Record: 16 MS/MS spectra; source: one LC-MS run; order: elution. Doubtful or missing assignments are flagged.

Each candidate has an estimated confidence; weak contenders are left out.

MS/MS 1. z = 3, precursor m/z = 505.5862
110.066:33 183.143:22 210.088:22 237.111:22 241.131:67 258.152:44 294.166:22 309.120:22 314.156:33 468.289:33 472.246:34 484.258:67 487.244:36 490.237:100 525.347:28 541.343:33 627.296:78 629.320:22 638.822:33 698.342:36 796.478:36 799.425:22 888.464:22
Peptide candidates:
#1 TRPITM[+15.9949]TAHSNNR | very likely
Cleavages seen: 5 of 12
Neutral mass: 1513.737 Da
Annotated peaks: 490.237 (y4); 627.296 (y5); 314.156 (y5²⁺); 698.342 (y6); 258.152 (b2); 468.289 (b4); 888.464 (b8); 237.111 (y4-NH3²⁺); 241.131 (b2-NH3); 799.425 (b7-H2O); 484.258 (precursor-CH4SO³⁺)

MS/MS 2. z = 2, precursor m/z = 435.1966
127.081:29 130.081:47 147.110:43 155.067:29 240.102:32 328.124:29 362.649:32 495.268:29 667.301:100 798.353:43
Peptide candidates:
#1 AMSASM[+15.9949]QK | likely
Neutral mass: 868.379 Da
Annotated peaks: 147.110 (y1); 667.301 (y6); 798.353 (y7)

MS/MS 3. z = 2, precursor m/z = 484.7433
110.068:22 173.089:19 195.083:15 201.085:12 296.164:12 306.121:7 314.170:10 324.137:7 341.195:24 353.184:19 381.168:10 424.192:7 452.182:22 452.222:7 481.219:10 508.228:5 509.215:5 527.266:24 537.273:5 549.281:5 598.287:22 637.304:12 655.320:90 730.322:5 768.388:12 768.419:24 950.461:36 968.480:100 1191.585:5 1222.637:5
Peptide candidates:
#1 EALGAGEHGK | near certain
Cleavages seen: 5 of 9
Neutral mass: 967.472 Da
Annotated peaks: 341.195 (y3); 527.266 (y5); 598.287 (y6); 655.320 (y7); 768.388 (y8); 201.085 (b2); 314.170 (b3); 452.222 (y4-H2O); 637.304 (y7-H2O); 296.164 (b3-H2O); 353.184 (b4-H2O); 173.089 (a2); 968.480 (precursor)

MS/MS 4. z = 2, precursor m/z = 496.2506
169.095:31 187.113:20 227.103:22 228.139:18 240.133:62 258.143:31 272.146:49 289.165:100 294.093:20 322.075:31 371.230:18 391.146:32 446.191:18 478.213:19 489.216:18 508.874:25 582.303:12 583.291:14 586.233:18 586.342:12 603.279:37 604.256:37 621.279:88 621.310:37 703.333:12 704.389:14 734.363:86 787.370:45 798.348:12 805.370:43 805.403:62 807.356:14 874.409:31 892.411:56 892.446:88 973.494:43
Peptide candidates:
#1 VSAINW[+31.9898]NR | very likely
Cleavages seen: 5 of 7
Neutral mass: 990.487 Da
Annotated peaks: 289.165 (y2); 621.279 (y4); 734.363 (y5); 805.403 (y6); 892.411 (y7); 258.143 (b3); 371.230 (b4); 703.333 (b6); 604.256 (y4-NH3); 874.409 (y7-H2O); 169.095 (b2-H2O); 240.133 (b3-H2O)

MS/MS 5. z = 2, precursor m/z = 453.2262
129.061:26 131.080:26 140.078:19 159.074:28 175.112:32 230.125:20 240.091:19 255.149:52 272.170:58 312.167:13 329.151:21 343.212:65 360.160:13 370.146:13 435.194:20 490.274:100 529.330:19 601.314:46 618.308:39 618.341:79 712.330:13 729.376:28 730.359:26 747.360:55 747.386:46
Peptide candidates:
#1 SAEQFAPR | near certain
Cleavages seen: 5 of 7
Neutral mass: 904.438 Da
Annotated peaks: 272.170 (y2); 343.212 (y3); 490.274 (y4); 618.341 (y5); 747.386 (y6); 159.074 (b2); 255.149 (y2-NH3); 601.314 (y5-NH3); 729.376 (y6-H2O); 730.359 (y6-NH3); 131.080 (a2)

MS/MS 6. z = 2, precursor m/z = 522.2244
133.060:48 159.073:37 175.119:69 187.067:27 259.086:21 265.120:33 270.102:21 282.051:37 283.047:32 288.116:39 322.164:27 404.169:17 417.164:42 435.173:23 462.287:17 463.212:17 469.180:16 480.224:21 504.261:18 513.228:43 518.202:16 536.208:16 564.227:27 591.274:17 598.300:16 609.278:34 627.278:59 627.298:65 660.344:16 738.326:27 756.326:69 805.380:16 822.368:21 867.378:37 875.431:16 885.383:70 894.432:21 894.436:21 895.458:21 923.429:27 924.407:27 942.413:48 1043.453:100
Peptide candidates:
#1 TGEEFSW[+31.9898]R | very likely
Cleavages seen: 6 of 7
Neutral mass: 1042.434 Da
Annotated peaks: 175.119 (y1); 480.224 (y3); 627.298 (y4); 756.326 (y5); 885.383 (y6); 942.413 (y7); 288.116 (b3); 417.164 (b4); 564.227 (b5); 609.278 (y4-H2O); 738.326 (y5-H2O); 867.378 (y6-H2O); 924.407 (y7-H2O); 513.228 (precursor-H2O²⁺); 1043.453 (precursor)

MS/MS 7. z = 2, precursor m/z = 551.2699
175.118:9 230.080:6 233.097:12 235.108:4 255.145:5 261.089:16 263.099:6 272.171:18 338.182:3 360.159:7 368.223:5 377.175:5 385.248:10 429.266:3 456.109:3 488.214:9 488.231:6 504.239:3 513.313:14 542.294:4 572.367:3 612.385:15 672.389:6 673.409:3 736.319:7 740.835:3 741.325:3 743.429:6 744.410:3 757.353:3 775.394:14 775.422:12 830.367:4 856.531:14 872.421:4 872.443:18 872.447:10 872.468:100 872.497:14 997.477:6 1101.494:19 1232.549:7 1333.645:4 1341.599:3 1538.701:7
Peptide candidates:
#1 NDPM[+31.9898]VQIPR | very likely
Cleavages seen: 7 of 8
Neutral mass: 1100.525 Da
Annotated peaks: 175.118 (y1); 272.171 (y2); 385.248 (y3); 513.313 (y4); 612.385 (y5); 775.422 (y6); 872.468 (y7); 230.080 (b2); 830.367 (b7); 255.145 (y2-NH3); 368.223 (y3-NH3); 233.097 (int PM[+31.9898]-CO); 261.089 (int PM[+31.9898]); 360.159 (int PM[+31.9898]V); 488.214 (int PM[+31.9898]VQ)

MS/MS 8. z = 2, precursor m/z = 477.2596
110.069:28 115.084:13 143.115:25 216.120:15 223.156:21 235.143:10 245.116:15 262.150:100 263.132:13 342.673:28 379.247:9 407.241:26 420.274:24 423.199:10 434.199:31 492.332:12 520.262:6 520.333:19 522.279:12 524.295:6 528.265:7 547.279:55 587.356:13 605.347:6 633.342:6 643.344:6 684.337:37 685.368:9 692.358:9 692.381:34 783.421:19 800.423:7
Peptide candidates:
#1 GLVHIGDSR | near certain
Cleavages seen: 5 of 8
Neutral mass: 952.505 Da
Annotated peaks: 262.150 (y2); 434.199 (y4); 547.279 (y5); 684.337 (y6); 342.673 (y6²⁺); 783.421 (y7); 407.241 (b4); 520.333 (b5); 692.381 (b7); 379.247 (a4); 492.332 (a5); 423.199 (int HIGD); 110.069 (immonium H)

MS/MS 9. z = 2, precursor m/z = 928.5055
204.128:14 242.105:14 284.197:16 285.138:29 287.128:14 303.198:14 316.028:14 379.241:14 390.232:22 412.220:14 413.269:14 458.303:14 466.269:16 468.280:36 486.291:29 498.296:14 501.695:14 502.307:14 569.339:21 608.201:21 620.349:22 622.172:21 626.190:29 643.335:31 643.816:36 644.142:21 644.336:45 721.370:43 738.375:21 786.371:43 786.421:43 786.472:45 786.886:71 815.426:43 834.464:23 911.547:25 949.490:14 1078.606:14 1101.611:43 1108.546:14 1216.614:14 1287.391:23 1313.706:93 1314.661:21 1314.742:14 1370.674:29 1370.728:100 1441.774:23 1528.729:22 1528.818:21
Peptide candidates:
#1 IITSAGPDPVAITTESVGK | near certain
Cleavages seen: 9 of 18
Neutral mass: 1854.996 Da
Annotated peaks: 303.198 (y3); 390.232 (y4); 721.370 (y7); 834.464 (y8); 1101.611 (y11); 1313.706 (y13); 1370.728 (y14); 1441.774 (y15); 815.426 (y17²⁺); 486.291 (b5); 468.280 (b5-H2O); 284.197 (int VAI)

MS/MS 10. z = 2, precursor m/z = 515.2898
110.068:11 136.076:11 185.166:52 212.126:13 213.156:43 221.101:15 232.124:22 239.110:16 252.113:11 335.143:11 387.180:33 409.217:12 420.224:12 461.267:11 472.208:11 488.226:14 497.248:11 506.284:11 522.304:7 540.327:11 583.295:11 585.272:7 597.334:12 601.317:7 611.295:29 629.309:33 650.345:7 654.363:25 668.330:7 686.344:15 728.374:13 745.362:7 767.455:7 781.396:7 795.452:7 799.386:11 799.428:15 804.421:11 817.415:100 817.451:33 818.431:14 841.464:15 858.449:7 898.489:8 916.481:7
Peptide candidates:
#1 LVYGGHTIGL | near certain
Cleavages seen: 7 of 9
Neutral mass: 1028.565 Da
Annotated peaks: 597.334 (y6); 654.363 (y7); 817.415 (y8); 409.217 (y8²⁺); 916.481 (y9); 213.156 (b2); 728.374 (b7); 841.464 (b8); 898.489 (b9); 522.304 (y5-H2O); 185.166 (a2); 506.284 (precursor-H2O²⁺); 110.068 (immonium H); 136.076 (immonium Y)

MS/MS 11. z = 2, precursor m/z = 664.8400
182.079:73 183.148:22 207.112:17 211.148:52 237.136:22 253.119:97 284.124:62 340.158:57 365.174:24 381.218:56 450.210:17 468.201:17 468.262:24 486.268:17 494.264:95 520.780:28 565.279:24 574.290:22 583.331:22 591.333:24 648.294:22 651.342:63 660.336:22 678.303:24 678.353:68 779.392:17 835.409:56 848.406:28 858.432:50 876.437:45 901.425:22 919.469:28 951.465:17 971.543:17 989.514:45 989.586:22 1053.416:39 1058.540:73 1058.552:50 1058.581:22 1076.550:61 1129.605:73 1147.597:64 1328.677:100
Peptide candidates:
#1 PLPADPSPTLSAY | near certain
Cleavages seen: 7 of 12
Neutral mass: 1327.665 Da
Annotated peaks: 182.079 (y1); 253.119 (y2); 651.342 (y6); 835.409 (y8); 211.148 (b2); 494.264 (b5); 678.353 (b7); 876.437 (b9); 989.514 (b10); 1076.550 (b11); 1147.597 (b12); 660.336 (b7-H2O); 858.432 (b9-H2O); 1058.552 (b11-H2O); 1129.605 (b12-H2O); 183.148 (a2); 1328.677 (precursor); 284.124 (int PAD)

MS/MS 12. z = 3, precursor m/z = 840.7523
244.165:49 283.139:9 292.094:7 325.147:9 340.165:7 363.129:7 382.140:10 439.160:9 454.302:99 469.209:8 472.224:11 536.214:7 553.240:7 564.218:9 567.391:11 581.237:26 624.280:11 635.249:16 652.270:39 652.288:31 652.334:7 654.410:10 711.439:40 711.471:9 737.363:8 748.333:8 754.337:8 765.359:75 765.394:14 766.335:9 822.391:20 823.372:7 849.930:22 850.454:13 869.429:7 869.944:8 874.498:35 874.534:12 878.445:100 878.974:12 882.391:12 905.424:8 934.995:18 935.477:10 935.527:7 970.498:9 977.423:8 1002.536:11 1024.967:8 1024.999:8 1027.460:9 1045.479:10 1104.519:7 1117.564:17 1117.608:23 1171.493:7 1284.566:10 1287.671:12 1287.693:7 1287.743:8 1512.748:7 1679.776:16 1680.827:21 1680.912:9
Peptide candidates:
#1 AFM[+31.9898]QAAIGPGQEGLDQYGSIPLPK | very likely
Cleavages seen: 14 of 23
Neutral mass: 2519.235 Da
Annotated peaks: 244.165 (y2); 454.302 (y4); 567.391 (y5); 654.410 (y6); 711.439 (y7); 874.498 (y8); 1117.608 (y10); 1287.693 (y12); 849.930 (y16²⁺); 878.445 (y17²⁺); 934.995 (y18²⁺); 970.498 (y19²⁺); 382.140 (b3); 581.237 (b5); 652.270 (b6); 765.359 (b7); 822.391 (b8); 1104.519 (b11); 1680.827 (y16-H2O); 869.429 (y17-H2O²⁺); 869.944 (y17-NH3²⁺); 564.218 (b5-NH3); 635.249 (b6-NH3); 748.333 (b7-NH3); 553.240 (a5); 624.280 (a6); 737.363 (a7); 283.139 (int PGQ); 292.094 (int M[+31.9898]Q); 363.129 (int M[+31.9898]QA); 439.160 (int FM[+31.9898]Q)

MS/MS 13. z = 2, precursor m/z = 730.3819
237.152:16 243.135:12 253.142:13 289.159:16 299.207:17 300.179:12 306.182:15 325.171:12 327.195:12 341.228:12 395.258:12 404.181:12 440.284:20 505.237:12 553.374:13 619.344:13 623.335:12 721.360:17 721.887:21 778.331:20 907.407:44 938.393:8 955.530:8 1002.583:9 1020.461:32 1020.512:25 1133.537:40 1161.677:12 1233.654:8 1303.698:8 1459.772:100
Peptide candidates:
#1 GVAVLIEC[+57.0215]LTDNR | very likely
Cleavages seen: 5 of 12
Neutral mass: 1458.749 Da
Annotated peaks: 289.159 (y2); 404.181 (y3); 505.237 (y4); 907.407 (y7); 1020.461 (y8); 440.284 (b5); 553.374 (b6); 955.530 (b9)

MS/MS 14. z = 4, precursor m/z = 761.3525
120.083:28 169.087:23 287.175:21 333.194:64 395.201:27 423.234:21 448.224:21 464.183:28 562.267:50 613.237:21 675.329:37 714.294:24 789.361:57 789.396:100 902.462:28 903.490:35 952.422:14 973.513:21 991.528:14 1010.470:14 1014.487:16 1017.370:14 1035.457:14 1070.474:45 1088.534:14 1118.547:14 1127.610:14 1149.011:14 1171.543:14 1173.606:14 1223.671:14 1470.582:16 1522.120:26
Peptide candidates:
#1 IASNFDVFDFELAAEHM[+15.9949]DALGGLNDGTR as its M+1 isotope | very likely
#2 IASN[+0.9840]FDVFDFELAAEHM[+15.9949]DALGGLNDGTR | long shot
Cleavages seen: 8 of 27
Neutral mass: 3041.381 Da (M+1 peak)
Annotated peaks (best match): 333.194 (y3); 448.224 (y4); 562.267 (y5); 675.329 (y6); 789.396 (y8); 395.201 (y8²⁺); 902.462 (y9); 973.513 (y10); 1088.534 (y11); 1070.474 (b19²⁺); 464.183 (int SNFD); 120.083 (immonium F)

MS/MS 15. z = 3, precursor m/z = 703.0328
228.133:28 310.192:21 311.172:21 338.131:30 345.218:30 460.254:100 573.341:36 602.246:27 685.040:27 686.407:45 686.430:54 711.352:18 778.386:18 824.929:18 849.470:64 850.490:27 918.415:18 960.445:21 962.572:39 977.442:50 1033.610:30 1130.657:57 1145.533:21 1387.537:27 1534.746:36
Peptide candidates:
#1 VQFQSGGAN[+0.9840]SPALYLLDGLR | likely
#2 VQFQ[+0.9840]SGGANSPALYLLDGLR | long shot
Neutral mass: 2106.077 Da
Annotated peaks (best match): 345.218 (y3); 460.254 (y4); 573.341 (y5); 686.430 (y6); 849.470 (y7); 962.572 (y8); 1033.610 (y9); 1130.657 (y10); 228.133 (b2); 977.442 (b10); 1145.533 (b12); 1534.746 (b15)

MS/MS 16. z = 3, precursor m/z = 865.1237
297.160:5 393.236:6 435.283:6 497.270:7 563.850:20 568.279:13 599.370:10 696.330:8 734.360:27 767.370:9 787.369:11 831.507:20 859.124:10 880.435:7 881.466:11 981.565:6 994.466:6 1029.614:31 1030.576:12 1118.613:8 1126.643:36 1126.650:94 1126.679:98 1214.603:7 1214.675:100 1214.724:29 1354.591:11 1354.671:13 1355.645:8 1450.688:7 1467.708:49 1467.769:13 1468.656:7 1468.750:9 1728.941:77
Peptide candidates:
#1 NDPQIQALNSGTDLPPTPISVIFR | very likely
Cleavages seen: 7 of 23
Neutral mass: 2592.349 Da
Annotated peaks: 831.507 (y7); 1029.614 (y9); 1126.650 (y10); 568.279 (b5); 696.330 (b6); 767.370 (b7); 880.435 (b8); 1467.708 (b14); 1450.688 (b14-NH3); 859.124 (precursor-H2O³⁺)

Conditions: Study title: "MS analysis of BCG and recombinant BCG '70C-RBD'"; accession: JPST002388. The study checks expression of a recombinant fusion protein (MPB70 C-terminal region with the SARS-CoV-2 spike receptor-binding domain) in Mycobacterium bovis BCG. Culture filtrate and cell lysate of parental BCG and recombinant BCG 70C-RBD were separated by SDS-PAGE, and bands near 40 and 60 kDa were analysed by LC-MS/MS. Sample details: organism: Mycobacterium bovis BCG; medium: Sauton medium; extract: SDS-PAGE gel band, in-gel trypsin digest. For digestion, trypsin was used. For these measurements the instrument was TripleTOF 5600.